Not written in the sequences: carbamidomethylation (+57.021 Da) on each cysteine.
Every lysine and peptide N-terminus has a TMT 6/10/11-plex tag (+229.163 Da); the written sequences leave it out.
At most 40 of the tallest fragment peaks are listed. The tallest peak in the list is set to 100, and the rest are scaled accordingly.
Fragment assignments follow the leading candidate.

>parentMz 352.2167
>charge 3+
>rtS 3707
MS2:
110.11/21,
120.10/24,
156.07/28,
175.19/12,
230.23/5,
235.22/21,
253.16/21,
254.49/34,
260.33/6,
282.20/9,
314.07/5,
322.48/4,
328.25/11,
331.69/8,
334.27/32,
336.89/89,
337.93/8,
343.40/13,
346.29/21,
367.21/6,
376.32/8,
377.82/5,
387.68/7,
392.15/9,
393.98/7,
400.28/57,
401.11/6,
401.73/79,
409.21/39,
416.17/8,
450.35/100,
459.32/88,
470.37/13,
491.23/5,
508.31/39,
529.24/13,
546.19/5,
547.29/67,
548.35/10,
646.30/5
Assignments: 110.11 H immonium, 120.10 F immonium, 156.07 y1, 235.22 y2-18, 253.16 y2, 254.49 y4(2+), 328.25 y5(2+), 343.40 b1, 346.29 parent-18(3+), 392.15 y3-17, 400.28 b2, 401.11 b2 iso1, 401.73 b5(2+), 409.21 y3, 450.35 b6(2+), 491.23 y4-17, 508.31 y4, 529.24 b3-18, 547.29 b3, 548.35 b3 iso1, 646.30 b4
Best match: LGFVRPH [99%]
Modified residues: only the fixed ones
Chemical formula: C47[13C]4H80N13[15N]O10
Precursor error: -0.3 ppm
Explained intensity: 66%
Cleavages seen: 6 of 6
Protein: Neuroblastoma-amplified sequence (PAPYR_3688, A0ABQ8UM75)
Termini: one end was not made by the enzyme
Order not fixed by the main ion series: none

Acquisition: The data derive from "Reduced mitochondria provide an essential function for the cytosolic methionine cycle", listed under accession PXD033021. Organism(s): Paratrimastix pyriformis. Sample conditions: material: cells; tmt channels: differential centrifugation subcellular fractions (LOPIT). Digestion was done with trypsin. Acquisition details: instrument Orbitrap Fusion, fragmentation CID. Fragment masses are of low resolution, good to about 0.5 m/z.